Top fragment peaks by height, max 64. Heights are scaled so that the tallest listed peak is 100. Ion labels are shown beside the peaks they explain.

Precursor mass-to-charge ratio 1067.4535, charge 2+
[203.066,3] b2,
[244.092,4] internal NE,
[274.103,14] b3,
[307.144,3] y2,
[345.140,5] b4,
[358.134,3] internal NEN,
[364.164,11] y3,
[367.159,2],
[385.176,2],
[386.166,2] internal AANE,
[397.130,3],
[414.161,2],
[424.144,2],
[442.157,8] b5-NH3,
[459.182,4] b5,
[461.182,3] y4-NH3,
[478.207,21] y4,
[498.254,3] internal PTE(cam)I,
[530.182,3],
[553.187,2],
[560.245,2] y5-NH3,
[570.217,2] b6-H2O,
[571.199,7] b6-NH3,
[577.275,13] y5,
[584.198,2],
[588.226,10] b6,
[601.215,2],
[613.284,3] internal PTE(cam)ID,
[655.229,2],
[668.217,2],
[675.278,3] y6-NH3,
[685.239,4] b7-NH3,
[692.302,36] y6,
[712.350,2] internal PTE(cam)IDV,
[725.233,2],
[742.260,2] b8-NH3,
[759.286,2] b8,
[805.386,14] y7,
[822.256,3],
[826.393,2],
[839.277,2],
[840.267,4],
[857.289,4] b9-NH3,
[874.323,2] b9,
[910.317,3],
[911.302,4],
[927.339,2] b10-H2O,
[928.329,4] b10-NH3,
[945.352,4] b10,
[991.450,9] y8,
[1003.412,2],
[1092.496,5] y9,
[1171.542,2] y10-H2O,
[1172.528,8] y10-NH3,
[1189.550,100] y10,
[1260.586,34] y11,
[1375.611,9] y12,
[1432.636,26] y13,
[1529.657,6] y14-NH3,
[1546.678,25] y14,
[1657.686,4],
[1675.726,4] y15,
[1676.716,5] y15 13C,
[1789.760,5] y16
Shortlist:
* SDAANENGDAPTE(cam)IDVNGC(cam)K	0.90
Modifications: carbamidomethylation on E13 and carbamidomethylation on C19 | Molecular formula: C83H132N26O38S | Bond coverage: 17 of 19 | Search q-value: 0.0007 | From protein: Conserved repeat domain protein (Fjoh_3952, A5FCV7) | Protein positions: 3073-3092 | Observed mass: 2132.892 Da | Residues the ladder does not order: S1-D2, C19-K20

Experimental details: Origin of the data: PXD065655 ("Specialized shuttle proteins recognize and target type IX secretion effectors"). Origin (species): Flavobacterium johnsoniae. Conditions of this sample: strain: CJ1827 (streptomycin-resistant derivative of ATCC 17061); material: cell lysate; medium: Casitone Yeast Extract (CYE); extract: anti-GFP co-immunoprecipitation after DSSO cross-linking. Enzyme: trypsin. The spectra were recorded on Q Exactive Plus. Multiply charged fragments may be listed at their singly charged m/z, since the data were charge-deconvoluted.